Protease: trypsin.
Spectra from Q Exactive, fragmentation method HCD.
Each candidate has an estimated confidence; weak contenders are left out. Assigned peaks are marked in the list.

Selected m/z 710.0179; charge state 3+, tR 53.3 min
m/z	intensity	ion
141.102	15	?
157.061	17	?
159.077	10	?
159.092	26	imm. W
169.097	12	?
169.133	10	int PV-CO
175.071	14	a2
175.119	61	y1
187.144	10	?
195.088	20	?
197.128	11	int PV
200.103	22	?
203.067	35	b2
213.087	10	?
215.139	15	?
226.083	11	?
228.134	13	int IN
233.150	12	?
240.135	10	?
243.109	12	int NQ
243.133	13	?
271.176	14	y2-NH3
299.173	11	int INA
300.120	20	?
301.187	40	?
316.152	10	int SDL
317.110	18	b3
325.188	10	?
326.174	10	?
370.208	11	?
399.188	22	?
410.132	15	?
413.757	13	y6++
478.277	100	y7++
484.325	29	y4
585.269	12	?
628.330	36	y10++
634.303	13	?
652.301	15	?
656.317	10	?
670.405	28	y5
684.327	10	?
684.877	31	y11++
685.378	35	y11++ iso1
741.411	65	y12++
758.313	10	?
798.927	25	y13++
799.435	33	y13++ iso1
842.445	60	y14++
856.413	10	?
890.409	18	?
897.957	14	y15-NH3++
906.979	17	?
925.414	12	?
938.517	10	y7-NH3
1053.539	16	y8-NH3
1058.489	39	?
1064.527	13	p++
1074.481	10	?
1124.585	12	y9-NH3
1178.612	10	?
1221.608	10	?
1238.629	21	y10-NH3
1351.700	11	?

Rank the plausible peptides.
1) SDNQSDLINADERWPVIR 0.99

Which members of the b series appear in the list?
b2 and b3.